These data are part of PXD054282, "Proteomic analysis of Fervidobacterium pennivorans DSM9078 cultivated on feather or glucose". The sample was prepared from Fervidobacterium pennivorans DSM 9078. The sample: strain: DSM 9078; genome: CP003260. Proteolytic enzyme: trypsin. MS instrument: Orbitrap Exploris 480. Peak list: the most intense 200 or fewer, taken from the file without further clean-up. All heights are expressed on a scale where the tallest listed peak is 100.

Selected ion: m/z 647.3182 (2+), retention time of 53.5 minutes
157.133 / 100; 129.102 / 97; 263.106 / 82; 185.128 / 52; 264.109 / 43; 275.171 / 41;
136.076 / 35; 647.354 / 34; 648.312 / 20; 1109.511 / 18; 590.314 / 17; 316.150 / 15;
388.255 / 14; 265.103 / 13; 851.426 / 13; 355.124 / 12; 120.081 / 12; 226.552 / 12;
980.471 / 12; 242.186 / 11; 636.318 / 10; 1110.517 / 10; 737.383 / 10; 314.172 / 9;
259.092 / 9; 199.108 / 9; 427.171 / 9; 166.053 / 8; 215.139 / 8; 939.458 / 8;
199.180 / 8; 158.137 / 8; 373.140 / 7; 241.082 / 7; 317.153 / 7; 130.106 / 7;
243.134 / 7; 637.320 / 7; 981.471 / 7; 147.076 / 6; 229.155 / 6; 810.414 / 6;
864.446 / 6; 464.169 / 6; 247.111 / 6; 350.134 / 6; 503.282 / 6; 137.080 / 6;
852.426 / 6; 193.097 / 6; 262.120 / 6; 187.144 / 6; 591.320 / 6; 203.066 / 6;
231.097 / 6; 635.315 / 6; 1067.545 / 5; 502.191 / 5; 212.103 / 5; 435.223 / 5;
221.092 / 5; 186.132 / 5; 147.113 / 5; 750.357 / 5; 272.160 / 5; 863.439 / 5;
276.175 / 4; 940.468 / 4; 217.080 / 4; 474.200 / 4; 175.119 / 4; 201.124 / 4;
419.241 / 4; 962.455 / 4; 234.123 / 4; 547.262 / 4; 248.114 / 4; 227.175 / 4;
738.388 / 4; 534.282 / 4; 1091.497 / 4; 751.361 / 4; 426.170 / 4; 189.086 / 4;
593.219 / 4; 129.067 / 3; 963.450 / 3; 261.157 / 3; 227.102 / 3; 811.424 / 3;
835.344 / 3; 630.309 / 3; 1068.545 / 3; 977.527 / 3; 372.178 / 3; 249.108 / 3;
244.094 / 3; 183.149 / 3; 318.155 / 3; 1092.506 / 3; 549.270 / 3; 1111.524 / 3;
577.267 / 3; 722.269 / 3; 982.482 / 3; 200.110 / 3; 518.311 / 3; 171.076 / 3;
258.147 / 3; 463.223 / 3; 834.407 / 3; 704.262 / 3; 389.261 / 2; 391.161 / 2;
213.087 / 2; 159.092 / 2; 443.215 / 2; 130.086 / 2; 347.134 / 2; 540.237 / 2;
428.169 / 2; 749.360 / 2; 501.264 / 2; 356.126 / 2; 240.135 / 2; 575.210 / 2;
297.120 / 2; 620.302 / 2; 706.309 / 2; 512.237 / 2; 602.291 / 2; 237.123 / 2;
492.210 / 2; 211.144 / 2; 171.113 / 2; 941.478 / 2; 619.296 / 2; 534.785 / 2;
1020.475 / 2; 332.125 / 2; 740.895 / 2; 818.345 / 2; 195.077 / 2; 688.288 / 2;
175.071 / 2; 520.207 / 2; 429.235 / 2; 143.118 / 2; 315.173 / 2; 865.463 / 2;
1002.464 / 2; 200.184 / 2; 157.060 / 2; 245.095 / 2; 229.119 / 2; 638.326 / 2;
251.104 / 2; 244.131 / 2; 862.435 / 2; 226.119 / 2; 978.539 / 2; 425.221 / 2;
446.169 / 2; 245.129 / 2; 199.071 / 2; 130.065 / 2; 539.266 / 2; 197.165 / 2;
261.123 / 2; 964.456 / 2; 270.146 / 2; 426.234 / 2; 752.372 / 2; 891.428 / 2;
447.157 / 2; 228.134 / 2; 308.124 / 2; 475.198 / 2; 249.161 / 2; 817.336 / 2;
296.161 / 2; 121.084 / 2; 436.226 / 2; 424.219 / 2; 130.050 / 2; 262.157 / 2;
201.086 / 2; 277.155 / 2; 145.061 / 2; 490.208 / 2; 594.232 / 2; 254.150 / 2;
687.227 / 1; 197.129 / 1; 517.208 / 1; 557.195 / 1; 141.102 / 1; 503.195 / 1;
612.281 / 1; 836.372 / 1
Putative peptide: ALEENFSDIKGA
Chance of being right: 99%
Modifications: none
Chemical formula: C56H88N14O21
Theoretical neutral mass: 1292.6248 Da
Precursor mass error: -2.3 ppm
Matched intensity: 34%
Bond coverage: 9 of 11
Protein: Transcriptional regulator with HTH domain and aminotransferase domain (Ferpe_0343, H9UAE1)
Location: 316-327
Measured neutral mass: 1292.622 Da
Peptide ends: one end was not made by the enzyme
Marked peaks:
147.076: y2
275.171: y3
388.255: y4
503.282: y5
590.314: y6
737.383: y7
851.426: y8
980.471: y9
1109.511: y10
185.128: b2
314.172: b3
443.215: b4
129.067: y2-18
258.147: y3-17
962.455: y9-18
1091.497: y10-18
296.161: b3-18
157.133: a2
316.150: internal-SDI
332.125: internal-FSD-18
350.134: internal-FSD
372.178: internal-LEE
391.161: internal-ENF
520.207: internal-EENF
120.081: Imm-F
121.084: Imm-F isotope
158.137: a2 isotope
186.132: b2 isotope
276.175: y3 isotope
315.173: b3 isotope
317.153: internal-SDI isotope
318.155: internal-SDI 2nd isotope
389.261: y4 isotope
591.320: y6 isotope
738.388: y7 isotope
852.426: y8 isotope
963.450: y9-18 isotope
964.456: y9-18 2nd isotope
981.471: y9 isotope
982.482: y9 2nd isotope
1092.506: y10-18 isotope
1110.517: y10 isotope
1111.524: y10 2nd isotope